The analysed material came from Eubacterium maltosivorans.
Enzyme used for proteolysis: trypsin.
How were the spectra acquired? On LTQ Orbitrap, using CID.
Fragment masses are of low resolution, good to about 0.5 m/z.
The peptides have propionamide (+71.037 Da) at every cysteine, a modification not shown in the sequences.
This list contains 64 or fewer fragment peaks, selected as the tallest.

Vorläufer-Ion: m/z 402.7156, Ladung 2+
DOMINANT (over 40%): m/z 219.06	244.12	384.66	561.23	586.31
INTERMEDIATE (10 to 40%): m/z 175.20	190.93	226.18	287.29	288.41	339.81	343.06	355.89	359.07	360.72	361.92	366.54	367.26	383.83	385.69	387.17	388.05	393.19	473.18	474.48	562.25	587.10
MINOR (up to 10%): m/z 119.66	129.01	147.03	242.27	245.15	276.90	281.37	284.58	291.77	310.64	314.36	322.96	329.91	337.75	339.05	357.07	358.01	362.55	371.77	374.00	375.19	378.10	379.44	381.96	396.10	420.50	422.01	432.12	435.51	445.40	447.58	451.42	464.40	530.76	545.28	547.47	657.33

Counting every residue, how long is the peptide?
7 residues in total.

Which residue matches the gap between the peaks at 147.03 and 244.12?
The match is proline (P): gap 97.09, residue mass 97.05.

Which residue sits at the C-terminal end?
Residue: lysine (K).

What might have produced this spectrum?
FAINDPK - 99%

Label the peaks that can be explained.
| m/z | ion |
|---|---|
| 561.23 | b5 |
| 244.12 | y2 |
| 586.31 | y5 |
| 219.06 | b2 |
| 562.25 | b5 iso1 |
| 473.18 | y4 |
| 359.07 | y3 |
| 226.18 | y2-H2O |
| 129.01 | y1-H2O |
| 657.33 | y6 |
| 147.03 | y1 |

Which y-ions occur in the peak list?
y1, y2, y3, y4, y5 and y6.

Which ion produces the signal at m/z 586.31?
Assignment for m/z 586.31: y5, i.e. the last 5 residues (INDPK), charge 1+.

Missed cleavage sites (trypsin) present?
The peptide contains none.